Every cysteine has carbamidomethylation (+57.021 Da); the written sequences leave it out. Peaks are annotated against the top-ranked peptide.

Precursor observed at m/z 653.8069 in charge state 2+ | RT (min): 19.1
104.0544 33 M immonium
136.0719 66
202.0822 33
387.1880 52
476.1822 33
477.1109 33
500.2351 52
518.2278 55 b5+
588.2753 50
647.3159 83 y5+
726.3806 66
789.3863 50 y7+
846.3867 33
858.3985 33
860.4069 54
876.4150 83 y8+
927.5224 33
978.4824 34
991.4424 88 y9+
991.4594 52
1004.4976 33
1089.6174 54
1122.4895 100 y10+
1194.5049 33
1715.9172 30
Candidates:
  IAMDSAASEFHK | 90%
PTMs: none | Molecular formula: C56H87N15O19S | Theoretical neutral mass: 1305.6023 Da | Mass error: -2.4 ppm | Backbone bonds with an ion: 5 of 11 | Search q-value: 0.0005 | Species: Opisthorchis viverrini | Measured neutral mass: 1305.599 Da

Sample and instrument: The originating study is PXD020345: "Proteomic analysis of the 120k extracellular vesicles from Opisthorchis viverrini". The material is from Opisthorchis viverrini. The sample: material: 120k extracellular vesicles from adult worm excretory/secretory products; medium: RPMI 1640 with 1% glucose; extract: intravesicular cargo proteins (sonication release); fraction: gel slice 3. The proteins had been digested by trypsin. Instrument | TripleTOF 6600.